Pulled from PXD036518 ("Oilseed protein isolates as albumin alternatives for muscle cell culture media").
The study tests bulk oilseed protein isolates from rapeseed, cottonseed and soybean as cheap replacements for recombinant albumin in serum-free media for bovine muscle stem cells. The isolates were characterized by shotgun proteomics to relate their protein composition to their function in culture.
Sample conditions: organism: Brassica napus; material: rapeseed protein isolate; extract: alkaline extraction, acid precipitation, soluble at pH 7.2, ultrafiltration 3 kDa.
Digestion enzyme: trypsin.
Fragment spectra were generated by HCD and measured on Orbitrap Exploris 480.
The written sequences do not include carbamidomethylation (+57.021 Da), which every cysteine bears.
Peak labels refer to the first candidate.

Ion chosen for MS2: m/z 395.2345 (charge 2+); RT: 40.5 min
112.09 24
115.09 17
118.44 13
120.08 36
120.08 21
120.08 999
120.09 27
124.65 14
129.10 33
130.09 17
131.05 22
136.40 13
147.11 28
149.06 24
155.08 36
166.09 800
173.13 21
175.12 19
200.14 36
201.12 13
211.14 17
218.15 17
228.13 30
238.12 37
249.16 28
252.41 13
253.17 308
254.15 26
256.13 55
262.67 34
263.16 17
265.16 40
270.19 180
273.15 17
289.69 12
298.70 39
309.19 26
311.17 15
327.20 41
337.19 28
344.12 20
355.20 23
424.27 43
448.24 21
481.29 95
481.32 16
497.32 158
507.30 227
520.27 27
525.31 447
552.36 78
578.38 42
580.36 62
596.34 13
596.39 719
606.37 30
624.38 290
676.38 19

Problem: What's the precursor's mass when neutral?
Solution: The neutral mass is 788.454 Da, from (m/z − 1.00728) × 2.

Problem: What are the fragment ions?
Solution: 166.09 is y1, 265.16 is y2, 520.27 is y5, 676.38 is y6, 270.19 is b2, 424.27 is b4, 525.31 is b5, 263.16 is b5²⁺, 624.38 is b6, 253.17 is b2-NH3, 507.30 is b5-H2O, 254.15 is b5-H2O²⁺, 606.37 is b6-H2O, 497.32 is a5, 596.39 is a6, 155.08 is internal PG, 173.13 is internal TV-CO, 201.12 is internal TV, 238.12 is internal PGT-H2O, 256.13 is internal PGT, 355.20 is internal PGTV, 112.09 is immonium R-NH3, 120.08 is immonium F

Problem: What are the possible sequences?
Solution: LRPGTVF 95%

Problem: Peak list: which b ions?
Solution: b2, b4, b5 and b6.

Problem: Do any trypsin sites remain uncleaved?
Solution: No missed cleavages.

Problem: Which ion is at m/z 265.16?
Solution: The peak at m/z 265.16 belongs to y2, i.e. the last 2 residues (VF), charge 1+.